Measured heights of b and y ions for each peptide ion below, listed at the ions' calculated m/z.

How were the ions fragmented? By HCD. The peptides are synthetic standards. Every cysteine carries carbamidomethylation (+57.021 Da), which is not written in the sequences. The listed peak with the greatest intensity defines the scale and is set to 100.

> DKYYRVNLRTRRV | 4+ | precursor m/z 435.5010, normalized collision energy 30
<pre>
(118.086,2) "y1"
(244.129,3) "b2"
(274.187,1) "y2"
(363.682,1) "b5^2"
(390.583,1) "y9^3"
(400.764,1) "y6^2"
(407.193,1) "b3"
(444.937,16) "y10^3"
(457.786,1) "y7^2"
(489.272,1) "b11^3"
(499.292,100) "y11^3"
(507.320,1) "y8^2"
(541.306,2) "b12^3"
(541.990,7) "y12^3"
</pre>

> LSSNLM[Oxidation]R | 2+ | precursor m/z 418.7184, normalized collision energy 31
<pre>
(175.119,28) "y1"
(201.123,40) "b2"
(322.154,11) "y2"
(362.176,9) "y6^2"
(435.238,14) "y3"
(549.281,22) "y4"
(636.313,82) "y5"
(723.345,100) "y6"
</pre>

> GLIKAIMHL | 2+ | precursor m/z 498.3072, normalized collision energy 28
<pre>
(132.102,78) "y1"
(171.113,28) "b2"
(269.161,50) "y2"
(356.712,38) "y6^2"
(413.254,30) "y7^2"
(432.760,61) "b8^2"
(584.323,72) "y5"
(596.413,27) "b6"
(712.417,84) "y6"
(727.453,100) "b7"
(825.502,34) "y7"
</pre>

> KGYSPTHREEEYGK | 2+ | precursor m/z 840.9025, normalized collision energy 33
<pre>
(147.113,9) "y1"
(186.124,11) "b2"
(204.134,28) "y2"
(349.187,15) "b3"
(367.198,41) "y3"
(436.219,23) "b4"
(496.240,12) "y4"
(593.286,6) "b10^2"
(623.297,11) "y10^2"
(625.283,8) "y5"
(634.320,4) "b6"
(657.807,28) "b11^2"
(666.813,14) "y11^2"
(739.339,37) "b12^2"
(748.344,16) "y12^2"
(767.850,33) "b13^2"
(771.378,6) "b7"
(776.855,100) "y13^2"
(910.427,10) "y7"
(927.480,4) "b8"
(1047.485,11) "y8"
(1056.522,5) "b9"
(1148.533,4) "y9"
(1185.565,10) "b10"
(1245.586,48) "y10"
(1314.607,17) "b11"
(1332.618,22) "y11"
(1477.671,5) "b12"
(1495.681,3) "y12"
(1534.692,5) "b13"
(1552.703,15) "y13"
</pre>